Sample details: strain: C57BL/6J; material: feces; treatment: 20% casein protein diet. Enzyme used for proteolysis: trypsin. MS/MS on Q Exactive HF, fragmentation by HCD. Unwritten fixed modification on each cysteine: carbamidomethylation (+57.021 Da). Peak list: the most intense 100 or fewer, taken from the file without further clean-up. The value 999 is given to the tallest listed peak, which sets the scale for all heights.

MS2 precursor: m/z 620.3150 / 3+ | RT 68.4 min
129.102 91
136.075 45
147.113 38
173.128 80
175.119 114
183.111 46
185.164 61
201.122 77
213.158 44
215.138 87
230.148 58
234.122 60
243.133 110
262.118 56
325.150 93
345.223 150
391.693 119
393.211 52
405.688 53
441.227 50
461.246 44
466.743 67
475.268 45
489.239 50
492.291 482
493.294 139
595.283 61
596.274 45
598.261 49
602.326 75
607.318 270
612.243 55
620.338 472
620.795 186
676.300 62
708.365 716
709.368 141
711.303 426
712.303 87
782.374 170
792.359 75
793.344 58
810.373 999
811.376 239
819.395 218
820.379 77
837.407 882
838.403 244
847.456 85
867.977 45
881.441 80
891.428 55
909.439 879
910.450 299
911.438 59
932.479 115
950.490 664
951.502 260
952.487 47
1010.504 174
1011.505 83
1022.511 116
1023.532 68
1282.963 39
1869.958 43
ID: VSQHGSDVVIETDFGLR
Match confidence: 99%
Chemical formula: C80H127N23O28
Theoretical neutral mass: 1857.9221 Da
Precursor mass error: +0.6 ppm
Intensity explained: 76%
Protein: Mucin-2 (Fcgbp, E9Q9C6)
Observed mass: 1857.923 Da
Residues the ladder does not order: V1-S6, G15-L16
Peak annotations: 175.12 y1 | 185.16 int(VI-CO) | 213.16 int(VI) | 215.14 int(IE-CO) | 243.13 int(IE) | 345.22 y3 | 405.69 b8++ | 466.74 y8-H2O++ | 475.27 y4-NH3 | 492.29 y4 | 493.29 y4 isotope | 596.27 b6 | 607.32 y5 | 708.37 y6 | 709.37 y6 isotope | 711.30 b7 | 712.30 b7 isotope | 782.37 a8 | 792.36 b8-H2O | 793.34 b8-NH3 | 810.37 b8 | 811.38 b8 isotope | 819.40 y7-H2O | 820.38 y7-NH3 | 837.41 y7 | 838.40 y7 isotope | 881.44 a9 | 891.43 b9-H2O | 909.44 b9 | 910.45 b9 isotope | 932.48 y8-H2O | 950.49 y8 | 951.50 y8 isotope